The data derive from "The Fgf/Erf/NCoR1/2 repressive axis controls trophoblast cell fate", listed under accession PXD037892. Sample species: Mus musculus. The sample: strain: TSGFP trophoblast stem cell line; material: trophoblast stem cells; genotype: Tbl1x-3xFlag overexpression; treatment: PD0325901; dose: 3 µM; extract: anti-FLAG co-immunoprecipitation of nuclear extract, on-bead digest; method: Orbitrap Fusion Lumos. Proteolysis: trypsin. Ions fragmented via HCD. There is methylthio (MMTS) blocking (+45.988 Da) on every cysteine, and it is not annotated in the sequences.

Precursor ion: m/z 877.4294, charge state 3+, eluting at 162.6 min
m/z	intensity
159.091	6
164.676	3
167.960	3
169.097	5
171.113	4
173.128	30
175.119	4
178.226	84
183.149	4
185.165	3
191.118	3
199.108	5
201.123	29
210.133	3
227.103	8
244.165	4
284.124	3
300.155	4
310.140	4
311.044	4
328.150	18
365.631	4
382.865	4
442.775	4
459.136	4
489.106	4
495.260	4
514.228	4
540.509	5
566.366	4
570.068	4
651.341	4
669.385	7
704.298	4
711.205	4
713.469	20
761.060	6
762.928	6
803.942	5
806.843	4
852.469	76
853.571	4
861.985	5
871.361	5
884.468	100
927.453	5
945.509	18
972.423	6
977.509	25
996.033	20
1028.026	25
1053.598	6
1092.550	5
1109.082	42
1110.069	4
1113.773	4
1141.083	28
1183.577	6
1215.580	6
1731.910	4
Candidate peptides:
* SLCPETWPM[+15.9949]WAGRPQDGVAVLVR | high, 90%
Molecular formula: C116H180N32O32S3
Backbone bonds with an ion: 10 of 22
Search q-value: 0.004
Source protein: Unconventional myosin-Ic (Myo1c, Q9WTI7)
Assigned peaks: 159.09 [immonium W]; 173.13 [a2]; 175.12 [y1]; 201.12 [b2]; 310.14 [PET-H2O internal]; 328.15 [PET internal]; 514.23 [PETW internal]; 669.39 [y13²⁺]; 713.47 [y7]; 761.06 [y20³⁺]; 852.47 [y16-CH4SO²⁺]; 884.47 [y16²⁺]; 945.51 [y17-CH4SO²⁺]; 977.51 [y17²⁺]; 996.03 [y18-CH4SO²⁺]; 1028.03 [y18²⁺]; 1053.60 [y10]; 1092.55 [y19²⁺]; 1109.08 [y20-CH4SO²⁺]; 1141.08 [y20²⁺]; 1183.58 [y21-CH4SO²⁺]; 1215.58 [y21²⁺]